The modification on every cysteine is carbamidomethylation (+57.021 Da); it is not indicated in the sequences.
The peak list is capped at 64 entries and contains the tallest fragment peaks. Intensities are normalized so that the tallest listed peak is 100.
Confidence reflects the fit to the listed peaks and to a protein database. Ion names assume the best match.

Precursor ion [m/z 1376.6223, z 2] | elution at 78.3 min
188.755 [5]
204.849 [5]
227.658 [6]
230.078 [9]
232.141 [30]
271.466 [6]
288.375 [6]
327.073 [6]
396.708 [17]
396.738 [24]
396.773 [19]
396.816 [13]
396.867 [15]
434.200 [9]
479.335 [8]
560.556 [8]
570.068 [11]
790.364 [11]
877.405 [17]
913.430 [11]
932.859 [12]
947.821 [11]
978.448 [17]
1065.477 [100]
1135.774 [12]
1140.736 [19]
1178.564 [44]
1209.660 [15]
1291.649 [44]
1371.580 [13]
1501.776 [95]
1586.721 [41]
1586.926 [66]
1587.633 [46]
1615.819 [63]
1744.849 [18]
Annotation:
- 232.141: y2 +GR
- 434.200: y4 +SD
- 790.364: y7 +LNE
- 877.405: y8 +S
- 978.448: y9 +T
- 1065.477: y10 +S
- 1178.564: y11 +L
- 1291.649: y12 +L
- 1501.776: y14 +PL
- 1615.819: y15 +N
- 1744.849: y16 +E
- 230.078: b2 +ND
Putative peptide: NDQDSWDFENPLLLSTSLNESDGR (confident)
Modifications: none
Elemental formula: C116H174N32O46
Calculated mass: 2751.2260 Da
Mass error: +1.5 ppm
Share of listed intensity explained: 54%
Species: Schistosoma mansoni
Observed mass: 2751.230 Da

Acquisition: The biological source of the sample is Schistosoma mansoni. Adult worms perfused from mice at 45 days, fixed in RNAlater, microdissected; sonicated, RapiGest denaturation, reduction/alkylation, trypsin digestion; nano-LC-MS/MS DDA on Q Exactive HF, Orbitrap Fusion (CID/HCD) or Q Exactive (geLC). Sample details: material: esophageal fragment; time: adult, 45 days after mouse infection. Protease: trypsin.